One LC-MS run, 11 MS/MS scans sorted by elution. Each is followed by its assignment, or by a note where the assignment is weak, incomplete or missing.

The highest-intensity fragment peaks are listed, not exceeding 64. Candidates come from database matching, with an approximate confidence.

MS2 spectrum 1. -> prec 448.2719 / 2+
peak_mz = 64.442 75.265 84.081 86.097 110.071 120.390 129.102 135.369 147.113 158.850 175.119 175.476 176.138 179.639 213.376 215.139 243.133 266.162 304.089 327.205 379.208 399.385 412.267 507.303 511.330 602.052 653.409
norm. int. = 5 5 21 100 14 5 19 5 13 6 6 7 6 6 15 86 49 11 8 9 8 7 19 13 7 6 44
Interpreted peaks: 147.113: y1 +K | 412.267: y3 +HK | 511.330: y4 +V | 653.409: y6 +AA | 327.205: y6^2 | 243.133: b2 +LE | 129.102: y1-H2O | 215.139: a2 | 266.162: int. HK | 379.208: int. AAVH | 84.081: imm K-NH3 | 86.097: imm L/I | 110.071: imm H
Proposed peptide: LEAAVHKK
Match probability: 60%

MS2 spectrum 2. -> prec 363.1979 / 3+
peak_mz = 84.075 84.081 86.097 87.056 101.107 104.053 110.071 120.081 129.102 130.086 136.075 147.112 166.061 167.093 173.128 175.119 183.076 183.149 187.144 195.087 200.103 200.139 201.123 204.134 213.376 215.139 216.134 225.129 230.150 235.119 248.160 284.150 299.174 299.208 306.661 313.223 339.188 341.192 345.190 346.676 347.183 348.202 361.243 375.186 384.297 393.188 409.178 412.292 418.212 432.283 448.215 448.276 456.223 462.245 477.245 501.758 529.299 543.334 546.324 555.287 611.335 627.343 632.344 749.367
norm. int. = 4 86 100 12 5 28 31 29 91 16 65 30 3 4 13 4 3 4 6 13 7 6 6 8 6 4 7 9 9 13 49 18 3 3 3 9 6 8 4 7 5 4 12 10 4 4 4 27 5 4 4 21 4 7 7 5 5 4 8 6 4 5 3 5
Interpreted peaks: 147.112: y1 +K | 248.160: y2 +T | 361.243: y3 +I | 448.276: y4 +S | 611.335: y5 +Y | 216.134: b2 +SK | 477.245: b5 +GGF | 129.102: y1-H2O | 130.086: y1-NH3 | 230.150: y2-H2O | 84.081: imm K-NH3 | 86.097: imm L/I | 101.107: imm K | 120.081: imm F | 136.075: imm Y
Proposed peptide: SKGGFYSITK
Match probability: 95%
Theoretical neutral mass: 1086.5710 Da
Matched intensity: 59%
Order taken from the database: S1-K2, G3-F5
Likely interfering peptide: KAIVMNAITK [z=3] - 200.139: b2 | 313.223: b3 | 412.292: b4 | 432.283: y4 | 543.334: b5 | 546.324: y5

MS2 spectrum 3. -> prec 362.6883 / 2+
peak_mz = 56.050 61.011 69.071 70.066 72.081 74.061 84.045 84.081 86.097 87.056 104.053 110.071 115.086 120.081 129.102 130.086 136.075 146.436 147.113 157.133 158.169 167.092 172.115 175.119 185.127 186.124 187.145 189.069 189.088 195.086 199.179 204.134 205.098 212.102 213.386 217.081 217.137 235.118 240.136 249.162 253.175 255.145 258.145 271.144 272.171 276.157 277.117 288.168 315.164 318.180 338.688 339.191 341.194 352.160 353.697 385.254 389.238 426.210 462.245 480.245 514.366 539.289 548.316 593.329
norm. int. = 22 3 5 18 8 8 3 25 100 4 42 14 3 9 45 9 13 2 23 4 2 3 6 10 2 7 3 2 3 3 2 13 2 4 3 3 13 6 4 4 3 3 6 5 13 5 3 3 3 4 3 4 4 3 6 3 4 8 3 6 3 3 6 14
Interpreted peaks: nothing assigned
Proposed peptide: unassigned

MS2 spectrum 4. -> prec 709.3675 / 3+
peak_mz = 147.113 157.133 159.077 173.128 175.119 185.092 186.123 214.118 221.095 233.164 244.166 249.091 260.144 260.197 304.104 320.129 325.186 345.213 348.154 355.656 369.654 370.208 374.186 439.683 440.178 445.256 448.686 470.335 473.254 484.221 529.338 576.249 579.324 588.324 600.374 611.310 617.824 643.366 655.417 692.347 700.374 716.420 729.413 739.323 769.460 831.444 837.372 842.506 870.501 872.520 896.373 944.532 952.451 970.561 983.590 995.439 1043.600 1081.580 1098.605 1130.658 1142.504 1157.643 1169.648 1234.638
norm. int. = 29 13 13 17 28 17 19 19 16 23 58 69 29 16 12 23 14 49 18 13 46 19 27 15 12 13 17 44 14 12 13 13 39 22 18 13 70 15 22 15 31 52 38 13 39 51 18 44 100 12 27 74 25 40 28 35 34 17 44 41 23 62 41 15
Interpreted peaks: 147.113: y1 +K | 260.197: y2 +L | 470.335: y4 +PI | 655.417: y6 +AN | 159.077: b2 +SA | 896.373: b9 | 448.686: b9^2 | 995.439: b10 +V | 1142.504: b11 +F | 439.683: b9-H2O^2 | 440.178: b9-NH3^2
Proposed peptide: SAPM(+15.99)GHNNAVFITDANPILK
Match probability: 80%

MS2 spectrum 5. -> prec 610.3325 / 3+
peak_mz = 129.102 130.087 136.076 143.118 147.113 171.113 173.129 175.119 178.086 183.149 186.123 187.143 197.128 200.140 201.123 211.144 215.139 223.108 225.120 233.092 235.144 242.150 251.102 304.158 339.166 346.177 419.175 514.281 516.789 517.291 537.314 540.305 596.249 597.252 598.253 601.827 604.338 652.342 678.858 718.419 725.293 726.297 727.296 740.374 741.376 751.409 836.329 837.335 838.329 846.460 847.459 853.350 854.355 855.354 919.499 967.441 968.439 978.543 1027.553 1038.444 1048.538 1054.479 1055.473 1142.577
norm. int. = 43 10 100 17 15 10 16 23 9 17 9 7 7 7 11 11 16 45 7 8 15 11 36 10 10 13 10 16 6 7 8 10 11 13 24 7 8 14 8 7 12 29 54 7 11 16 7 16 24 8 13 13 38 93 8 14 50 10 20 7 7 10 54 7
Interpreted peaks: 147.113: y1 +K | 1027.553: y9 | 514.281: y9^2 | 1142.577: y10 +D | 678.858: y12^2 +TI | 129.102: y1-H2O | 130.087: y1-NH3 | 200.140: y3-NH3^2 | 235.144: a2 | 136.076: imm Y
Proposed peptide: VYPLTIDPAQEEGLRK
Match probability: 70%
Likely interfering peptide: ELNLVDSFRK [z=2] - 537.314: y4 | 652.342: y5 | 751.409: y6 | 978.543: y8

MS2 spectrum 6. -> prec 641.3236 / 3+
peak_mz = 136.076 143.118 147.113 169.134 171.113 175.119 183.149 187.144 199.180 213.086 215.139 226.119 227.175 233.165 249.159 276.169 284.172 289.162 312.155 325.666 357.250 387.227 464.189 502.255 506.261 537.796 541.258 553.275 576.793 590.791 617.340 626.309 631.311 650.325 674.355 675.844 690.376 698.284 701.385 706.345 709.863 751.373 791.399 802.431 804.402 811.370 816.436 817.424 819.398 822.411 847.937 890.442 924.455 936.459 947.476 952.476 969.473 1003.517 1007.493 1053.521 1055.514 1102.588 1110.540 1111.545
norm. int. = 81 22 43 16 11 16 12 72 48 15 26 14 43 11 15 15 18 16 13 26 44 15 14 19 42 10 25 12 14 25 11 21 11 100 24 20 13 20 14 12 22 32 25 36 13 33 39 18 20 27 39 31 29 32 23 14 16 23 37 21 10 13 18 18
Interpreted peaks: nothing assigned
Proposed peptide: not identified

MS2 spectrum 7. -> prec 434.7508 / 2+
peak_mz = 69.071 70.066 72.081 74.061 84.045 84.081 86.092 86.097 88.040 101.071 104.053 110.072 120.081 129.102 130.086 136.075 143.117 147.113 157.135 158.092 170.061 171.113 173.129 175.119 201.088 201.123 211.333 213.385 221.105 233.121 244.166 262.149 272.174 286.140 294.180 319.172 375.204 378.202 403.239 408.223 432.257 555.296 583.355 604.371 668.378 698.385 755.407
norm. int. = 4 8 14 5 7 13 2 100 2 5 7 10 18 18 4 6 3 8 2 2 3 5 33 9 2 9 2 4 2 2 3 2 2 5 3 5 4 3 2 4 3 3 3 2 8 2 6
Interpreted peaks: 147.113: y1 +K | 294.180: y2 +F | 408.223: y3 +N | 555.296: y4 +F | 668.378: y5 +L | 201.123: b2 +TV | 129.102: y1-H2O | 130.086: y1-NH3 | 74.061: a1 | 173.129: a2 | 375.204: int. LFN | 72.081: imm V | 84.081: imm K-NH3 | 86.097: imm L/I | 120.081: imm F
Proposed peptide: TVLFNFK
Match probability: 85%
Theoretical neutral mass: 867.4854 Da
Matched intensity: 66%
Order taken from the database: T1-V2

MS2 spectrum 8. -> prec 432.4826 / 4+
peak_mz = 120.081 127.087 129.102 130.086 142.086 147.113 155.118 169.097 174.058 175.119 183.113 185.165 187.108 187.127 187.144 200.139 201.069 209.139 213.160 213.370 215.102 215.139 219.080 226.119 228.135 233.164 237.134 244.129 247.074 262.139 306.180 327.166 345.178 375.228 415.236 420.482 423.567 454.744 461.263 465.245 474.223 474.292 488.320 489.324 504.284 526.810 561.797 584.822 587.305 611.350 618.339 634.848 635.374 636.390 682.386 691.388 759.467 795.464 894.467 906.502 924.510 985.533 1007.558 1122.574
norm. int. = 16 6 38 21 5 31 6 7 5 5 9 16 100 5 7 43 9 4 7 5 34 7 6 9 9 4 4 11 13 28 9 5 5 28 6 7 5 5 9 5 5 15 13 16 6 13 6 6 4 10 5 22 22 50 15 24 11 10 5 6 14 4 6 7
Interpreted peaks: nothing assigned
Proposed peptide: none found

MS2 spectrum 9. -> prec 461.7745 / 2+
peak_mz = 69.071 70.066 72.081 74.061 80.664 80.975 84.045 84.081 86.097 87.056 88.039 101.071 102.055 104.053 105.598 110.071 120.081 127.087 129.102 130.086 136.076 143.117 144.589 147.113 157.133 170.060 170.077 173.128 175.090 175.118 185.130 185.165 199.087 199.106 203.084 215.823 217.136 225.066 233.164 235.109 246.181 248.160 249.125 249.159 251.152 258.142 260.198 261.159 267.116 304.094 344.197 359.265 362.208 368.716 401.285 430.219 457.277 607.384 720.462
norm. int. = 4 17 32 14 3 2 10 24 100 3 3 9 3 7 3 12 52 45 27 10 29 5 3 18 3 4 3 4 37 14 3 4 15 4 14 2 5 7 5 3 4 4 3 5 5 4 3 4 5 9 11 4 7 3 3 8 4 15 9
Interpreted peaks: 147.113: y1 +K | 246.181: y2 +V | 359.265: y3 +I | 607.384: y5 +FT | 720.462: y6 +I | 203.084: b2 +AM | 129.102: y1-H2O | 130.086: y1-NH3 | 175.090: a2 | 233.164: int. IF-CO | 249.125: int. FT | 261.159: int. IF | 344.197: int. IFT-H2O | 362.208: int. IFT | 72.081: imm V | 74.061: imm T | 84.081: imm K-NH3 | 86.097: imm L/I | 104.053: imm M | 120.081: imm F
Proposed peptide: AMIFTIVK
Match probability: 80%

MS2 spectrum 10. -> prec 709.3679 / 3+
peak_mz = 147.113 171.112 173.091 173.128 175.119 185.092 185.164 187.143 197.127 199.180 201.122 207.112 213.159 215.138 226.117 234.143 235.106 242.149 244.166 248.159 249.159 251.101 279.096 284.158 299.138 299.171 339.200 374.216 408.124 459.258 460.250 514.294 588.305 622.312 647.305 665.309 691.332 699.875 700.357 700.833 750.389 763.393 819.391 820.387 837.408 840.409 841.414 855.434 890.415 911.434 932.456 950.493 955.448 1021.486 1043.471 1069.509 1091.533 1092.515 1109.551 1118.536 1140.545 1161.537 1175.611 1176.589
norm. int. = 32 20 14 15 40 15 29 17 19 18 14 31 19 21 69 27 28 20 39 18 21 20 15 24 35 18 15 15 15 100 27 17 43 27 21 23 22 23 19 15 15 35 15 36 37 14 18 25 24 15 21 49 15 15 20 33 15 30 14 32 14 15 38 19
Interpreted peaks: nothing assigned
Proposed peptide: unidentified

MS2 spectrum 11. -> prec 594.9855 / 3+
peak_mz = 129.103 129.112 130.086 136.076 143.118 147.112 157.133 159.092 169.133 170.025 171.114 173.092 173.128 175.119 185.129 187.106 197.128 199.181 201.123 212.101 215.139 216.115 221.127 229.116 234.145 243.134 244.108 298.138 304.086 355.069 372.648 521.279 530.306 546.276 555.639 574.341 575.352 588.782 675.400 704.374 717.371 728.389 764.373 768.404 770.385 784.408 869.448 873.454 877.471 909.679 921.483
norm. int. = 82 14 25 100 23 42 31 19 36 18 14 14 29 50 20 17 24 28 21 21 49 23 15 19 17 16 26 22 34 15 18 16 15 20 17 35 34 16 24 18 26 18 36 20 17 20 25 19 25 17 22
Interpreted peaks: nothing assigned
Proposed peptide: not identified

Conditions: Sample from Maribacter sp. MAR_2009_72. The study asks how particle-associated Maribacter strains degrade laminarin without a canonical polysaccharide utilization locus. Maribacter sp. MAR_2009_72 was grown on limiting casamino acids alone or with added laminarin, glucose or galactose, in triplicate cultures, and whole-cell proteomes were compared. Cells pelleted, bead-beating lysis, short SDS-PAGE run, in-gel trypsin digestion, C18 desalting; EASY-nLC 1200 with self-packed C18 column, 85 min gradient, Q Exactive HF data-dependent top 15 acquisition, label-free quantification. Conditions of this sample: strain: MAR_2009_72 (DSM 29384); material: cells; medium: HaHa_100V with 0.3 g/L casamino acids; treatment: galactose; dose: 2 g/L; time: harvest at OD600 0.25. Protease: trypsin. Recorded with HCD fragmentation (instrument: Q Exactive HF).